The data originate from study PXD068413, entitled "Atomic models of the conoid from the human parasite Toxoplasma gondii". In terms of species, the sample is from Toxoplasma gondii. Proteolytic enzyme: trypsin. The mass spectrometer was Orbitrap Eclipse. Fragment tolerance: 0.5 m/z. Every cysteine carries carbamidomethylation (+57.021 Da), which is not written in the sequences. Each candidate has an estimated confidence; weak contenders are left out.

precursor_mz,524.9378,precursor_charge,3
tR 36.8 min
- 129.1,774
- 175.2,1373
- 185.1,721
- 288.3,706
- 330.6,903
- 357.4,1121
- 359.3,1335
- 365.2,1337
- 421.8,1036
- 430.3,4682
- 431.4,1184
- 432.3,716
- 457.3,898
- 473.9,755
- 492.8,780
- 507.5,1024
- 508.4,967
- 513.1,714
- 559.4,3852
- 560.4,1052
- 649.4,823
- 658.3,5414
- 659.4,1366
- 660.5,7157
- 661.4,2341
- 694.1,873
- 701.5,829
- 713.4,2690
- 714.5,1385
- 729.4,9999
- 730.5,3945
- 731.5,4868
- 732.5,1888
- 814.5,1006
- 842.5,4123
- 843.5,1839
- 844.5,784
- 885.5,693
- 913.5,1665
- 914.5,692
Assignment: SRPDSDALATEAALR [99%]
Modified residues: none; Monoisotopic mass: 1571.7903 Da; Error: +0.8 ppm; Share of listed intensity explained: 85%; Backbone bonds with an ion: 9 of 14; From protein: B-box zinc finger domain-containing protein (TGME49_242320, A0A125YZK2); Position in protein: 953-967; Precursor neutral mass: 1571.792 Da
Ion assignments: y1 at 175.2; y2 at 288.3; y3 at 359.3; y4 at 430.3; y5 at 559.4; y6 at 660.5; y7 at 731.5; b6 at 658.3; b7 at 729.4; b7^2+ at 365.2; b8 at 842.5; b8^2+ at 421.8; b9 at 913.5; b9^2+ at 457.3; y7-H2O at 713.4; y7-H2O^2+ at 357.4; a9 at 885.5; y4 isotope at 431.4; y5 isotope at 560.4; b6 isotope at 659.4; y6 isotope at 661.4; y7-H2O isotope at 714.5; b7 isotope at 730.5; y7 isotope at 732.5; b8 isotope at 843.5; b9 isotope at 914.5